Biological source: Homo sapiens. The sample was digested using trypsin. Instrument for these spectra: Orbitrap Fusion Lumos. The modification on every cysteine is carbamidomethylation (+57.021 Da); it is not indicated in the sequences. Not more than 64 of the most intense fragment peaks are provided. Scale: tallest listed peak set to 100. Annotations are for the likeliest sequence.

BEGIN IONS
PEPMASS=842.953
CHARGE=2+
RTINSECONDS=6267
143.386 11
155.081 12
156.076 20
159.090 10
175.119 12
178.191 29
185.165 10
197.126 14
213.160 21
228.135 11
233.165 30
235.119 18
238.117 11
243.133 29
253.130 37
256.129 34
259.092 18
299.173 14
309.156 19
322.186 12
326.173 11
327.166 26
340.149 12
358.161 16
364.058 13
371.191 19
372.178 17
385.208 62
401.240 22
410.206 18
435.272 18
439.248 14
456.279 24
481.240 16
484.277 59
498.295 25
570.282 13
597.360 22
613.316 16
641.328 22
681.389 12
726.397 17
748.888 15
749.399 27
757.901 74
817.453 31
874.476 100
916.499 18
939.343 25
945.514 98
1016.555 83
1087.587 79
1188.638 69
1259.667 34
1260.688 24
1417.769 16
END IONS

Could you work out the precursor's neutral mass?
The calculation (m/z − 1.00728) × 2 returns 1683.891 Da.

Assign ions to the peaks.
y1 at 175.119 | y2 at 322.186 | y3 at 435.272 | y7 at 817.453 | y8 at 874.476 | y9 at 945.514 | y10 at 1016.555 | y11 at 1087.587 | y12 at 1188.638 | y13 at 1259.667 | y16++ at 757.901 | y16-H2O++ at 748.888 | int(PG) at 155.081 | int(PGT-H2O) at 238.117 | int(PGT) at 256.129 | int(APGT) at 327.166

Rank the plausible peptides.
VAPGTATAAAGPVADLFR
Estimated probability: 0.99

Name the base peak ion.
Ion y8 is the peak at m/z 874.476: the last 8 residues (GPVADLFR), charge 1+.